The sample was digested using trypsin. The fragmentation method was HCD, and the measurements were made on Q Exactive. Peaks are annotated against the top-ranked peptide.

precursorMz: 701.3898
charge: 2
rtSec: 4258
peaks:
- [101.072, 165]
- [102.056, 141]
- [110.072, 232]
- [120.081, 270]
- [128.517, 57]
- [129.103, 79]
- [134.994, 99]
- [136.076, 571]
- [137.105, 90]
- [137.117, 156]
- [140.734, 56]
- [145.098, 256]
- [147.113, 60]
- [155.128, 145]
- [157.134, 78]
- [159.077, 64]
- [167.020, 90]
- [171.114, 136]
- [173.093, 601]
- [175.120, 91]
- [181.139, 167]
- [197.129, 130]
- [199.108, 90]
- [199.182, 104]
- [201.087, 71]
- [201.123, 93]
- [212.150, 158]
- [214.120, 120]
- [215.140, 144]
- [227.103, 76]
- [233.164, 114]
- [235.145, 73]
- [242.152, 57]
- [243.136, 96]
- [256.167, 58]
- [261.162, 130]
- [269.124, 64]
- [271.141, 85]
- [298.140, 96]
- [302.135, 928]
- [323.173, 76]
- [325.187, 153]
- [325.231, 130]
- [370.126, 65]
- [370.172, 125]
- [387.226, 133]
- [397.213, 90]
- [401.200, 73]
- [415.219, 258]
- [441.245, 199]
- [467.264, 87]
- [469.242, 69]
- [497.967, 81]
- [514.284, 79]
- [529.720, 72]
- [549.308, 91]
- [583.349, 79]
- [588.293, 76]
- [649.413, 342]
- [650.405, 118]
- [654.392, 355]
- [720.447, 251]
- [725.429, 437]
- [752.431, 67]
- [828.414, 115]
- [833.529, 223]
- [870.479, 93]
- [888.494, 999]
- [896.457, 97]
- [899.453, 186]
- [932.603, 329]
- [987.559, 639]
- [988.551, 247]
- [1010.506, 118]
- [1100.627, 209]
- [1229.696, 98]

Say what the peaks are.
181.14 y1 +R[Label:13C(6)]; 583.35 y5; 654.39 y6 +A; 725.43 y7 +A; 888.49 y8 +Y; 987.56 y9 +V; 1100.63 y10 +I; 1229.70 y11 +E; 173.09 b2 +TA; 302.14 b3 +E; 415.22 b4 +I; 514.28 b5 +V; 870.48 y8-18; 397.21 b4-18; 145.10 a2; 387.23 a4; 201.09 int AE; 201.12 int SL; 215.14 int EI-28; 243.14 int EI; 102.06 imm E; 136.08 imm Y

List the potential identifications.
TAEIVYAATTSLR[Label:13C(6)]
Confidence: very high